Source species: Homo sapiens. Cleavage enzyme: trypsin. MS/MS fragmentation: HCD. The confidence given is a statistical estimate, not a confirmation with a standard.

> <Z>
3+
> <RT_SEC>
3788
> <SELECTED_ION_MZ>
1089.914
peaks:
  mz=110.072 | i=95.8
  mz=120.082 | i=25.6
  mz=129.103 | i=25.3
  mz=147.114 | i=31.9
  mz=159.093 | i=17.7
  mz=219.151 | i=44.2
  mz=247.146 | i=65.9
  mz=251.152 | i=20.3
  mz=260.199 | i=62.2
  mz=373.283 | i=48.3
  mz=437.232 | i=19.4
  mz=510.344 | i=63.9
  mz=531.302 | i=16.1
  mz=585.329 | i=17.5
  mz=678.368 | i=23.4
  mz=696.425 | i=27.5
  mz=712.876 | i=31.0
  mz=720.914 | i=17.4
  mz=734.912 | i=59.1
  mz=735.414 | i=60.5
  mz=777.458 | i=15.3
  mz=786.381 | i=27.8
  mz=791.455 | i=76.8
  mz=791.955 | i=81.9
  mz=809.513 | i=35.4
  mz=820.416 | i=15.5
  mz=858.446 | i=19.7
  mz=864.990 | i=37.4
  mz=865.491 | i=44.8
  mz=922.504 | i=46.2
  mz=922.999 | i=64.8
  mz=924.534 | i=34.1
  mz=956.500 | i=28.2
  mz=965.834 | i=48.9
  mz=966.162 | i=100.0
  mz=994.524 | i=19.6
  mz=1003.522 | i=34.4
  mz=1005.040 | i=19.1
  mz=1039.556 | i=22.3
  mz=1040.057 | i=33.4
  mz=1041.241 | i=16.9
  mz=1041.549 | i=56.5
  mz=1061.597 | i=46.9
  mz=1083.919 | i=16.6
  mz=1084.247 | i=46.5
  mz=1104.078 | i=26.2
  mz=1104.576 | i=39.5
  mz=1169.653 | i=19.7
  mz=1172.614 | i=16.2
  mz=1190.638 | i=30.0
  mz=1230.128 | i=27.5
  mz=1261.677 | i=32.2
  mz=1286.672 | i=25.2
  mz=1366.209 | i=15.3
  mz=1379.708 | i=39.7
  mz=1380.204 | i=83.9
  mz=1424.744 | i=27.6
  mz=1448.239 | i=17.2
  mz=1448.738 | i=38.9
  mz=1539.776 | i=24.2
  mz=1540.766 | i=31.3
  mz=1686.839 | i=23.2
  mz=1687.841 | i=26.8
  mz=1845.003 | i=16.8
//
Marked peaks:
147.11: y1 +K
260.20: y2 +I
373.28: y3 +I
510.34: y4 +H
696.43: y5 +W
809.51: y6 +L
924.53: y7 +D
1061.60: y8 +H
531.30: y8++
1190.64: y9 +E
1261.68: y10 +A
1424.74: y11 +Y
712.88: y11++
1539.78: y12 +D
1686.84: y13 +F
247.15: b2 +VF
786.38: b7
1169.65: b10 +RKV
585.33: b10++
678.37: b11++ +W
734.91: b12++ +L
791.46: b13++ +L
864.99: b14++ +F
922.50: b15++ +D
1039.56: b17++ +YA
1104.08: b18++ +E
1172.61: b19++ +H
1230.13: b20++ +D
1286.67: b21++ +L
1379.71: b22++ +W
1448.24: b23++ +H
129.10: y1-H2O
219.15: a2
1083.92: parent-H2O+++
1084.25: parent-NH3+++
251.15: internal-HI
437.23: internal-LWH
110.07: immonium H
120.08: immonium F
159.09: immonium W
735.41: b12++ iso1
791.96: b13++ iso1
865.49: b14++ iso1
923.00: b15++ iso1
1040.06: b17++ iso1
1104.58: b18++ iso1
1380.20: b22++ iso1
1448.74: b23++ iso1
1687.84: y13 iso1
Candidate peptides:
#1 VFLSHSDRKVWLLFDYAEHDLWHIIK - 0.99
Modified residues: none; Molecular formula: C157H227N39O38; Monoisotopic mass: 3266.7029 Da; Matched intensity: 80%; Bond coverage: 18 of 25; Source protein: Cyclin-dependent kinase 19 (CDK19, Q9BWU1); Organism: Homo sapiens; Residues the ladder does not order: V1-F2, L3-D7, R8-V10